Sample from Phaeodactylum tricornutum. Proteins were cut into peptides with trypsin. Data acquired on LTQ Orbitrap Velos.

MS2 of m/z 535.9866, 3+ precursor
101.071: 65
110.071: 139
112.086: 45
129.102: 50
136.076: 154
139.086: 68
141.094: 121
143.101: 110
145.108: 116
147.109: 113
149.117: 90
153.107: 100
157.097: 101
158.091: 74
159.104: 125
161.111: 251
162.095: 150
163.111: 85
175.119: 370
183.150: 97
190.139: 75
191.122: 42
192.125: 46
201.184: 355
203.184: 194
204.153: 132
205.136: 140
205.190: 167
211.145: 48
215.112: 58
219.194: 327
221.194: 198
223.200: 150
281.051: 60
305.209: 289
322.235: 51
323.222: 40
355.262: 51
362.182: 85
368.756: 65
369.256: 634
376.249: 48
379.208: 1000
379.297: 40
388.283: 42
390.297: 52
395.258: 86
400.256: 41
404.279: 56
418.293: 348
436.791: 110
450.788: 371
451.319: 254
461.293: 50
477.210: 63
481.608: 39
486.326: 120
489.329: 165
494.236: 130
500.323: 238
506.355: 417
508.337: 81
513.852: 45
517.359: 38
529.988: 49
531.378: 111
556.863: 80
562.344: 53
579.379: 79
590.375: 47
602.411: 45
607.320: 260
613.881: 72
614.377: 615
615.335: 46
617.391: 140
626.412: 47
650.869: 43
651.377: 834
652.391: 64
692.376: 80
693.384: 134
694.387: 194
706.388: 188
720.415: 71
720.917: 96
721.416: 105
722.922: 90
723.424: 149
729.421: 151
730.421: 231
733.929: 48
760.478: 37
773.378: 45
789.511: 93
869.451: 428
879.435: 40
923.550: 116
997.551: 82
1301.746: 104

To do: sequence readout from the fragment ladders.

The 3+ precursor at m/z 535.9866 corresponds to a neutral mass of 1604.938 Da.

The y series is read from the C-terminus and starts from water plus a proton (19.018):
y1 175.119: +156.101 = R
y3 379.208: +204.089 = a gap that could be F + G
y4 494.236: +115.028 = D
y5 607.320: +113.084 = L/I
y6 706.388: +99.068 = V
y7 869.451: +163.063 = Y
From the end of the y ladder to the whole peptide (MH+): 736.49 = K(+304.21) with the terminal +304.21

Sequence with mass gaps: (+304.21)-K(+304.21)YVLD<204.089>R. Mass does not tell L from I, so L stands for either.

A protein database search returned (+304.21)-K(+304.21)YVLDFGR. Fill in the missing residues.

- FG: calculated 204.090, observed 204.089
Peptide mass: 1604.950 Da (calculated).

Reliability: very high, 99%
Interpreted peaks: 112.086: imm. R-NH3; 136.076: imm. Y; 158.091: y1-NH3; 175.119: y1; 215.112: y2-NH3; 362.182: y3-NH3; 369.256: b1++; 379.208: y3; 450.788: b2++; 477.210: y4-NH3; 494.236: y4; 500.323: b3++; 529.988: p-H2O+++; 556.863: b4++; 607.320: y5; 614.377: b5++; 706.388: y6; 869.451: y7